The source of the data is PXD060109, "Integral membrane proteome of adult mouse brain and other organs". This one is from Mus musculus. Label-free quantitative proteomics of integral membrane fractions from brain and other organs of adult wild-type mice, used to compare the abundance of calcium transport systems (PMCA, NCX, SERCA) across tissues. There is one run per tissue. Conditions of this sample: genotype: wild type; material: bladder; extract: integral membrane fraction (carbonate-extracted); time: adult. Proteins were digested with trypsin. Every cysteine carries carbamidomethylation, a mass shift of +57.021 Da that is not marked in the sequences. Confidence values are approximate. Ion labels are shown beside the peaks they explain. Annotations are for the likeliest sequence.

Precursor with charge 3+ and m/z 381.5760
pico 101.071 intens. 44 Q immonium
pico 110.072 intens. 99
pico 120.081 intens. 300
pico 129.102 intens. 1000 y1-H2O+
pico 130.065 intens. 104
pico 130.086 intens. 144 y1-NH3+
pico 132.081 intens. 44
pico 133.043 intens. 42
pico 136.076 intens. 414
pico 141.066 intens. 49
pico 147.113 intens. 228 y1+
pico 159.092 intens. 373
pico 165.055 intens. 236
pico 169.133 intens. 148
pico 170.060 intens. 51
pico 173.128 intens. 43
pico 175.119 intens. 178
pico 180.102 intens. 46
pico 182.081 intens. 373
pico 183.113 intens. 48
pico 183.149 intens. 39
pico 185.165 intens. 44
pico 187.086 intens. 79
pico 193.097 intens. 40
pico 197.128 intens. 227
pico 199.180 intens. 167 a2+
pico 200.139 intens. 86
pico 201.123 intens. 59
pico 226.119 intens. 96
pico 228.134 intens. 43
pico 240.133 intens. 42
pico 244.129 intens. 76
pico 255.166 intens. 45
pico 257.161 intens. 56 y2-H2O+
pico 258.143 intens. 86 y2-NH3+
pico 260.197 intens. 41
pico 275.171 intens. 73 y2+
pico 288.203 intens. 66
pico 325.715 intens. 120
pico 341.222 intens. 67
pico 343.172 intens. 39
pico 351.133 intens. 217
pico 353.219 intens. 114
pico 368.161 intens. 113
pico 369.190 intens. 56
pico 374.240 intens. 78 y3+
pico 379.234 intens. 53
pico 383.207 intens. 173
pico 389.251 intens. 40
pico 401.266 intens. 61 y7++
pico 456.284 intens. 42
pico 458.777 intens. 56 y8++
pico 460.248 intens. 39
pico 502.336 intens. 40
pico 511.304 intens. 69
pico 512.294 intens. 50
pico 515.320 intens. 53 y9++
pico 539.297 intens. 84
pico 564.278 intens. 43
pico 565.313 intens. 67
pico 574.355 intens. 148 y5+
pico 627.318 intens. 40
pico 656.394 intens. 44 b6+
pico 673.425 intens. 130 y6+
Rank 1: LLDKVSIVQK
Estimated confidence: very strong
Mods: none
Molecular formula: C52H95N13O15
Calculated mass: 1141.7071 Da
Precursor error: -0.8 ppm
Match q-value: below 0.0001
Source protein: Melanoma inhibitory activity protein 2 (Mia2, Q91ZV0)
Position in protein: 682-691
Taxon: Mus musculus
Neutral mass: 1141.706 Da